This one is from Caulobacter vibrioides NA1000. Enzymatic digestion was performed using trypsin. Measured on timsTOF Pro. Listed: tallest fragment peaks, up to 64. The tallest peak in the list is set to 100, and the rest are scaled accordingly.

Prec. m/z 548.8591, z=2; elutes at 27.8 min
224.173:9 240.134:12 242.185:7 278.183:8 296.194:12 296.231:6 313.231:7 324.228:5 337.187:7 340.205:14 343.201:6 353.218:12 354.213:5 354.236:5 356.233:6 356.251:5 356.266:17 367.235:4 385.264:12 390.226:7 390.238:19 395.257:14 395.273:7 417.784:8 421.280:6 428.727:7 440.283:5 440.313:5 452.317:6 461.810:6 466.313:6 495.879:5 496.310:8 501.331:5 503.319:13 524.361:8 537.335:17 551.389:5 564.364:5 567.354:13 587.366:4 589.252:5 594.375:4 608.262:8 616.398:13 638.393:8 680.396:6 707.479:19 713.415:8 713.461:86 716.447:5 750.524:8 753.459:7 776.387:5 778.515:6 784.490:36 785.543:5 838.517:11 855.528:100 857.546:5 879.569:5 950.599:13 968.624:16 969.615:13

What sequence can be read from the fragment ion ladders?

From precursor m/z 548.8591 and charge 2+, the neutral mass comes to 1095.704 Da.

With water plus a proton (19.018) as the starting point, the y ladder from the C-terminus reads:
y? 390.238: +371.220 = a gap (residues unknown)
y? 503.319: +113.081 = L/I
y? 616.398: +113.079 = L/I
y? 713.461: +97.063 = P
y? 784.490: +71.029 = A
y? 855.528: +71.038 = A
y? 968.624: +113.096 = L/I
Delta (MH+ - last y): 128.09 = K

b series, read from the N-terminus, beginning at a proton (1.007):
b2 242.185: +241.178 = a gap (could be K + L/I, in either order)
b? 707.479: +465.294 = a gap (residues unknown)
b? 778.515: +71.036 = A
b? 879.569: +101.054 = T
b? 950.599: +71.030 = A
From the end of the b ladder to the whole peptide (MH+, less water): 128.10 = K

Match = KIAAPLIATAK, mass (calc.) = 1095.702 Da. The ladders do not distinguish L from I.

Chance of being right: 99%
Assignments:
390.238	y4
503.319	y5
616.398	y6
713.461	y7
784.490	y8
855.528	y9
968.624	y10
242.185	b2
707.479	b7
778.515	b8
879.569	b9
440.283	b9++
950.599	b10
838.517	y9-NH3
224.173	b2-H2O
296.194	b3-NH3
367.235	b4-NH3
750.524	a8
240.134	int AAP
324.228	int PLI
353.218	int IAAP
496.310	int PLIAT